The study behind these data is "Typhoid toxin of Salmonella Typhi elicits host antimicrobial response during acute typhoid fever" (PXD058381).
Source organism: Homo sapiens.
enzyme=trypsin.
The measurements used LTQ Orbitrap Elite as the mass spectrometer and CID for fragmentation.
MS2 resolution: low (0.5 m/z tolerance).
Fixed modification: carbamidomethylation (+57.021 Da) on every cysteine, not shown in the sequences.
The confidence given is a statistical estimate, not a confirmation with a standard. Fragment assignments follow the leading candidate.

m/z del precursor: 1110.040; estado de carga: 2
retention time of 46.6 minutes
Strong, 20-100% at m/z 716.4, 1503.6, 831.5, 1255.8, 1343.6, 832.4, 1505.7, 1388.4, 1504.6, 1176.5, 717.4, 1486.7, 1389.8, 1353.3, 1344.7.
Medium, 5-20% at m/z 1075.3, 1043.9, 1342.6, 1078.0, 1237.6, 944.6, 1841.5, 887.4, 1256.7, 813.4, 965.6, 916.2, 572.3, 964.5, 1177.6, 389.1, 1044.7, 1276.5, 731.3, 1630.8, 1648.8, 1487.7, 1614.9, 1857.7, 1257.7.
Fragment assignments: y5 at 572.3 | y7 at 716.4 | y8 at 831.5 | y9 at 944.6 | y12 at 1255.8 | y13 at 1342.6 | y15 at 1630.8 | y17²⁺ at 916.2 | b3 at 389.1 | b8 at 964.5 | b10 at 1176.5 | b12 at 1388.4 | b13 at 1503.6 | b17 at 1857.7 | y8-H2O at 813.4 | y12-H2O at 1237.6 | b6-H2O at 731.3 | b13-NH3 at 1486.7 | y7 iso1 at 717.4 | y8 iso1 at 832.4 | b10 iso1 at 1177.6 | y12 iso1 at 1256.7 | b13-NH3 iso1 at 1487.7 | b13 iso1 at 1504.6
Assignment: CVEISCKSPDVIN[Deamidated]GSPISQK (prob. 0.98)
Molecular formula: C92H155N25O34S2
Bond coverage: 10 of 19
Protein match: Complement factor H (CFH, P08603)
Measured neutral mass: 2218.065 Da
Order taken from the database: C1-E3, I4-S5, C6-K7, P9-D10, G14-S15, P16-I17, S18-K20